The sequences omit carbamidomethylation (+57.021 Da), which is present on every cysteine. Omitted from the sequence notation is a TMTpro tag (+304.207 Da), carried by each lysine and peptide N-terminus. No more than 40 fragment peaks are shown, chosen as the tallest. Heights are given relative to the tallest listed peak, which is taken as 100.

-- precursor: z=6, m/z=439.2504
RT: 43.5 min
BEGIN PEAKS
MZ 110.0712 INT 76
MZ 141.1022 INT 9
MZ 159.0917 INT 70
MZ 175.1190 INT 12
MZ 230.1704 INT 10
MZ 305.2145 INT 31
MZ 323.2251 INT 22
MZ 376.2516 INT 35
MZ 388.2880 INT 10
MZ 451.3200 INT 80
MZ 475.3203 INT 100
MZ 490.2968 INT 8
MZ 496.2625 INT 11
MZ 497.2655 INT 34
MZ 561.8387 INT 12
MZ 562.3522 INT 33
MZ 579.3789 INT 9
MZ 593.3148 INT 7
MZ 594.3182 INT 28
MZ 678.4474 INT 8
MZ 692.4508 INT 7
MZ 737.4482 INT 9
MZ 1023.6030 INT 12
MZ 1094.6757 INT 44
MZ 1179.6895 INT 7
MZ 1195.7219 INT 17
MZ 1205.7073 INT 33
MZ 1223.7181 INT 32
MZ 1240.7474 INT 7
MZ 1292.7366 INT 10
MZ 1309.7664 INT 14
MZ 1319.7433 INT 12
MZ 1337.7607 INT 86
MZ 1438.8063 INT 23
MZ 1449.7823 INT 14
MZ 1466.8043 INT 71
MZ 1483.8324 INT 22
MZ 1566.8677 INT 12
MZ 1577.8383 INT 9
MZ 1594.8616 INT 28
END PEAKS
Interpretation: HGTLRPGVTNEQLWSAQK
Confidence: 99%
Formula: C104[13C]14H190N30[15N]4O33 | Monoisotopic mass: 2629.4586 Da | Precursor error: +0.1 ppm | Intensity explained: 64% | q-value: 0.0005 | Neutral mass: 2629.459 Da | Order not shown by the fragments: H1-G7, L13-W14, S15-A16
Annotation:
110.0712: imm(H)
159.0917: imm(W)
305.2145: cleaved tag
451.3200: y(1)
561.8387: b(8)^2
562.3522: y(2)-NH3
579.3789: y(2)
737.4482: y(4)
1023.6030: b(7)
1195.7219: a(9)
1205.7073: b(9)-H2O
1223.7181: b(9)
1309.7664: a(10)
1319.7433: b(10)-H2O
1337.7607: b(10)
1438.8063: a(11)
1449.7823: b(11)-NH3
1466.8043: b(11)
1566.8677: a(12)
1577.8383: b(12)-NH3
1594.8616: b(12)

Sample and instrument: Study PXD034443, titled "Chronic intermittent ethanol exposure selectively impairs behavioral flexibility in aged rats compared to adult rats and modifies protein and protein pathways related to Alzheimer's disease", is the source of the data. The analysed material came from Rattus norvegicus. Digestion protease: trypsin. Instrument: Q Exactive HF.